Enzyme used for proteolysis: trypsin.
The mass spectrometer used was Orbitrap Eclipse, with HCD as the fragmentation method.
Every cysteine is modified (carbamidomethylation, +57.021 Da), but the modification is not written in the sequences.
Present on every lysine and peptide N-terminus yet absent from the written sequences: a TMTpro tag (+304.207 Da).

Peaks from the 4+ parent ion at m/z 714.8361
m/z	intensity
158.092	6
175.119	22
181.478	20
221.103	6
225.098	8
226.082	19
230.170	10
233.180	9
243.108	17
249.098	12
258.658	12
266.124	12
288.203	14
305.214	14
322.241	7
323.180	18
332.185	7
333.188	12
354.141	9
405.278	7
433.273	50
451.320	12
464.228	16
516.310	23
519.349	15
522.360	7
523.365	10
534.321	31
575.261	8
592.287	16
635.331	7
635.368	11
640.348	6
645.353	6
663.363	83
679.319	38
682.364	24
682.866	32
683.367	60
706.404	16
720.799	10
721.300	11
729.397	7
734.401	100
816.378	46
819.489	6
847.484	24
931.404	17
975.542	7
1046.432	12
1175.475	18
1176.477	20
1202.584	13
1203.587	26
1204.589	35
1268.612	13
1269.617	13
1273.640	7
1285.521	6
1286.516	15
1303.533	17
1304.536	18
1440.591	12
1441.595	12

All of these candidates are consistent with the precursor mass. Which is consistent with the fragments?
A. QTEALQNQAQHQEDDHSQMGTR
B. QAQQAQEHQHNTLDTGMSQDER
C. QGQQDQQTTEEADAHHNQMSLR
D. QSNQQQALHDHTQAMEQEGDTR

Answer: A
For the b and y ions, the match counts are 18 for A, 2 for B, 3 for C and 2 for D.

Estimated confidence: 99%
Labelled peaks: 175.119: y1, 333.188: y3, 464.228: y4, 592.287: y5, 679.319: y6, 816.378: y7, 931.404: y8, 1046.432: y9, 1175.475: y10, 1303.533: y11, 1440.591: y12, 720.799: y12^2, 433.273: b1, 534.321: b2, 663.363: b3, 734.401: b4, 847.484: b5, 975.542: b6, 158.092: y1-NH3, 575.261: y5-NH3, 1285.521: y11-H2O, 1286.516: y11-NH3, 516.310: b2-H2O, 645.353: b3-H2O, 405.278: a1, 635.368: a3, 706.404: a4, 819.489: a5, 225.098: internal HS, 243.108: internal QN, 266.124: internal QH, 305.214: tag ion, 721.300: y12^2 isotope, 1176.477: y10 isotope, 1304.536: y11 isotope, 1441.595: y12 isotope